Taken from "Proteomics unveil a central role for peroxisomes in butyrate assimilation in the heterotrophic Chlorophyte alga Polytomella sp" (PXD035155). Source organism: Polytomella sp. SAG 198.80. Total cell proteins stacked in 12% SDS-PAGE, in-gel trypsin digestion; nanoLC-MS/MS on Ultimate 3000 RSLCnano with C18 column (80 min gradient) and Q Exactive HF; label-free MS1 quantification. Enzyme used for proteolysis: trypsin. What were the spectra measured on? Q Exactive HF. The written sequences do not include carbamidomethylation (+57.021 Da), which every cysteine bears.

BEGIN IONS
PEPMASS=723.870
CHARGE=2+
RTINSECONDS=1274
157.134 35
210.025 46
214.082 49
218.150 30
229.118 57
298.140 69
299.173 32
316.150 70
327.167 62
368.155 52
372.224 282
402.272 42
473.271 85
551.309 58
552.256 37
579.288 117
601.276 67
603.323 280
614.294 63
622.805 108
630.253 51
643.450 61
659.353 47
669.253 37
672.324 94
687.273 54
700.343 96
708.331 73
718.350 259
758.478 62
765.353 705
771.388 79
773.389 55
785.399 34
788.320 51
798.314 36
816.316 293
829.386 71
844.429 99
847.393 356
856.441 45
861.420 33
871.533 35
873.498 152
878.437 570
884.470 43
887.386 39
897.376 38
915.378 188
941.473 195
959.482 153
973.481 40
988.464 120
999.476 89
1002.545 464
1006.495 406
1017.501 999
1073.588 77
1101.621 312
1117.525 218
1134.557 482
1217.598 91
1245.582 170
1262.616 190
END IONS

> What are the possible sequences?
  AIQQQLGEFQER (0.99)

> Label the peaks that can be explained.
157.134 (a2) | 299.173 (internal QLG) | 579.288 (y4) | 622.805 (y10-H2O²⁺) | 708.331 (y5) | 765.353 (y6) | 878.437 (y7) | 1006.495 (y8) | 1117.525 (y9-NH3) | 1134.557 (y9) | 1245.582 (y10-NH3) | 1262.616 (y10)

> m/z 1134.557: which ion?
For m/z 1134.557, the assignment is y9: the last 9 residues (QQLGEFQER), charge 1+.